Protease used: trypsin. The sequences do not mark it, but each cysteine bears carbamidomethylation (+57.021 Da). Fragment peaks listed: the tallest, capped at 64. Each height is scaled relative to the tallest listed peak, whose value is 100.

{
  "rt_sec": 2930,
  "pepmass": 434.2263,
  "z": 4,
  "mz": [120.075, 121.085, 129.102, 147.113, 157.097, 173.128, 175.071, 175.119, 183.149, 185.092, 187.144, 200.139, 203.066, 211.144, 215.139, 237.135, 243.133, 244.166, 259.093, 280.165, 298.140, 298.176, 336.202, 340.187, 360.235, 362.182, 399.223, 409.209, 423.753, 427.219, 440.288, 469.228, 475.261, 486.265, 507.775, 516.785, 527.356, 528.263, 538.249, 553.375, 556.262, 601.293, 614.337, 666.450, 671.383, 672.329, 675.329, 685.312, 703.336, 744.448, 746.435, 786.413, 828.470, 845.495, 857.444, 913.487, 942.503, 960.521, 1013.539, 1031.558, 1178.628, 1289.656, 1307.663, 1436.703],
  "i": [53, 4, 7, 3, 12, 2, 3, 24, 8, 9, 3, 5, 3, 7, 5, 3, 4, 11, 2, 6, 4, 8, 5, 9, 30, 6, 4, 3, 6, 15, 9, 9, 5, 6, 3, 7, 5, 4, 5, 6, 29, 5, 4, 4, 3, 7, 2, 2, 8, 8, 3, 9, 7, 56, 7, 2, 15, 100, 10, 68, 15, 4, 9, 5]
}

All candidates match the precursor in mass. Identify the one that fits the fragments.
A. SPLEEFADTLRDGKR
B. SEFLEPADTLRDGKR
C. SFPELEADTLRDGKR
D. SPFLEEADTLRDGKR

It's A: SPLEEFADTLRDGKR. b and y ion matches: 15 for A, 8 for B, 8 for C and 10 for D.

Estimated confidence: secure
Ion assignments: a2 = 157.097; y1 = 175.119; PL-CO internal = 183.149; b2 = 185.092; TL-CO internal = 187.144; PL internal = 211.144; TL internal = 215.139; LE internal = 243.133; EE internal = 259.093; b3-H2O = 280.165; b3 = 298.176; PLE internal = 340.187; y3 = 360.235; a4 = 399.223; b4-H2O = 409.209; b4 = 427.219; PLEE internal = 469.228; y4 = 475.261; DTLR internal = 486.265; y9-NH3++ = 507.775; a5 = 528.263; b5-H2O = 538.249; b5 = 556.262; y5-NH3 = 614.337; b6-H2O = 685.312; b6 = 703.336; y6 = 744.448; y7-NH3 = 828.470; y7 = 845.495; y8-H2O = 942.503; y8 = 960.521; y9-H2O = 1013.539; y9 = 1031.558; y10 = 1178.628; y11-H2O = 1289.656; y11 = 1307.663; y12 = 1436.703